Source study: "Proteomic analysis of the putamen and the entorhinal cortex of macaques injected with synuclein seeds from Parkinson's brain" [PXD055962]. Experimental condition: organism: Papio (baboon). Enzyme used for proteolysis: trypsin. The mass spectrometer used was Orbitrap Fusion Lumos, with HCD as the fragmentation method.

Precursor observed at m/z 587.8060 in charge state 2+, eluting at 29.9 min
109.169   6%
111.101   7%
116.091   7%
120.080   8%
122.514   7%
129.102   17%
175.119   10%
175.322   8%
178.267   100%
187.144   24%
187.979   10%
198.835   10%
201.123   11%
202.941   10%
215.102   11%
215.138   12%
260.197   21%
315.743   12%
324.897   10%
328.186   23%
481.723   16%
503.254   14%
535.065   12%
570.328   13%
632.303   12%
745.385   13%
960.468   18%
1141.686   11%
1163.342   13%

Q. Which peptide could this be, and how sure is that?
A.
* TITNLEGSPSR (confidence 0.99)

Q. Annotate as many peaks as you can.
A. 175.12 [y1]; 187.14 [a2]; 215.14 [b2]; 503.25 [y5]; 632.30 [y6]; 745.39 [y7]; 960.47 [y9]

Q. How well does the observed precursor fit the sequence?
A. Against the calculated m/z of 587.8068, the error is -1.3 ppm.

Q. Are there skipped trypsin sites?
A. Missed sites: 0.

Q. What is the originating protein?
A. ELKS/RAB6-interacting/CAST family member 2 (ERC2, A0A096N117, Papio anubis), residues 7 to 17.